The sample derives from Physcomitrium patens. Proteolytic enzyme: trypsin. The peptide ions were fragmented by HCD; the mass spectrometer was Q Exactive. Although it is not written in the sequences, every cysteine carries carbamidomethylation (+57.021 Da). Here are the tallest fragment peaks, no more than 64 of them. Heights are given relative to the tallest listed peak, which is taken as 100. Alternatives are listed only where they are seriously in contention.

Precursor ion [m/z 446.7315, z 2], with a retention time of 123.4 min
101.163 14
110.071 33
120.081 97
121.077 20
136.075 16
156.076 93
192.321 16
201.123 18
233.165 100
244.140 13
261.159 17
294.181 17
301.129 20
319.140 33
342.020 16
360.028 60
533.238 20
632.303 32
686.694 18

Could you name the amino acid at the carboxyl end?
Histidine [H].

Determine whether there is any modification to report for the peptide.
No modifications to list.

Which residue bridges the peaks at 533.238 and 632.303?
Between the peaks lies a gap of 99.065, matching valine (V), for which the residue mass is 99.068.

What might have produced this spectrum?
LFVVDYH
How sure: 0.98

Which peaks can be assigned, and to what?
110.071 -> immonium H; 120.081 -> immonium F; 136.075 -> immonium Y; 156.076 -> y1; 233.165 -> a2; 261.159 -> b2; 301.129 -> y2-H2O; 319.140 -> y2; 533.238 -> y4; 632.303 -> y5

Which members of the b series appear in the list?
b2.

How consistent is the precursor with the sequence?
Error -0.7 ppm vs. calculated m/z 446.7318.

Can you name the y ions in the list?
y1, y2, y4 and y5.